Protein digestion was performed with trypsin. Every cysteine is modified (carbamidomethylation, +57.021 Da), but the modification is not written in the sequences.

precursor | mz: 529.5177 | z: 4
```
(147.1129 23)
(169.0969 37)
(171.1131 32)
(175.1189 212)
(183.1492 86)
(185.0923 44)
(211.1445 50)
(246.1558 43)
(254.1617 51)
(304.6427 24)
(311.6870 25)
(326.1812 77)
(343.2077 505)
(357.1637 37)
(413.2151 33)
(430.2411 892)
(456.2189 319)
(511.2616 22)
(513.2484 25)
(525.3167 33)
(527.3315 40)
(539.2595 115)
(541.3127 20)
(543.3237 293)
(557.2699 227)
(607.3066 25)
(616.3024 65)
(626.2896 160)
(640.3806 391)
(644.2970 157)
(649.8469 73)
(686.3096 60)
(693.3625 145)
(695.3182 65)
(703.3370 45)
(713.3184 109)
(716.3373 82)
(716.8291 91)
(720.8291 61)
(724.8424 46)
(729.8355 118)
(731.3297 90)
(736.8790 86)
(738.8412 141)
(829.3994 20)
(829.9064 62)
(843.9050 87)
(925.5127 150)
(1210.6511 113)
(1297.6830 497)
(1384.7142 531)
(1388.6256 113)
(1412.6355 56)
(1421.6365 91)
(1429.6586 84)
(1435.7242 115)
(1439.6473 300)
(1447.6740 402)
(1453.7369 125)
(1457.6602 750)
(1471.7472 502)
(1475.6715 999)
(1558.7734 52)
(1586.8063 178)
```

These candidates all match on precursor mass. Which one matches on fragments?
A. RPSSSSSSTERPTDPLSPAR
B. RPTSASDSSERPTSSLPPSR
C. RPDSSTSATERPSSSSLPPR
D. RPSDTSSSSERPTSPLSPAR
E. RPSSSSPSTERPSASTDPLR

D, that is, RPSDTSSSSERPTSPLSPAR. Matching the b and y ions to the spectrum gives 8 for A, 2 for B, 7 for C, 20 for D and 3 for E.

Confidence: 99%
What each peak is:
ion	m/z
internal PA	169.0969
y1	175.1189
internal PL-28	183.1492
internal PS	185.0923
internal PL	211.1445
y2	246.1558
b2	254.1617
y6-18^2	311.6870
y3-17	326.1812
y3	343.2077
b7-18^2	357.1637
y4-17	413.2151
y4	430.2411
b4	456.2189
y5-18	525.3167
b5-18	539.2595
y10^2	541.3127
y5	543.3237
b5	557.2699
a6	616.3024
b6-18	626.2896
y6	640.3806
b6	644.2970
b13-17^2	686.3096
a7	703.3370
b7-18	713.3184
b7	731.3297
y9	925.5127
y11	1210.6511
y12	1297.6830
y13	1384.7142
b13	1388.6256
a14	1447.6740
y14-18	1453.7369
b14-18	1457.6602
y14	1471.7472
b14	1475.6715
y15	1558.7734